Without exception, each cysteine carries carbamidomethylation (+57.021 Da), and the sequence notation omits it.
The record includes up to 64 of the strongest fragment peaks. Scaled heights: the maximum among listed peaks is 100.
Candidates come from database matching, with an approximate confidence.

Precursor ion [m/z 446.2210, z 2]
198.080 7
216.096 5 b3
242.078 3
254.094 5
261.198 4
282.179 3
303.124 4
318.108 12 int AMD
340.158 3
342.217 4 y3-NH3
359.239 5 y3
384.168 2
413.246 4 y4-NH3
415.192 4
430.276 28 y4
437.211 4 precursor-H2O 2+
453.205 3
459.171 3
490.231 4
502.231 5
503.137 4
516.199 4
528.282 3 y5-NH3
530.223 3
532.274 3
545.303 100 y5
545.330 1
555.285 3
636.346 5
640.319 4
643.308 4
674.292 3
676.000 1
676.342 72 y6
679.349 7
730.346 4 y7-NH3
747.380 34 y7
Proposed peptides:
1) GSAMDAIAR (confidence 0.99)
Modified residues: none
Calculated monoisotopic mass: 890.4280 Da
Backbone bonds with an ion: 5 of 8
Observed mass: 890.427 Da
Order taken from the database: G1-S2, I7-R9

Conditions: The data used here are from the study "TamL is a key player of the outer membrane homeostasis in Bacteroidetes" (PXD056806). The sample derives from Flavobacterium johnsoniae. Recorded for this sample: medium: CYE medium. The digest was prepared with trypsin. Instrument of acquisition: timsTOF Pro.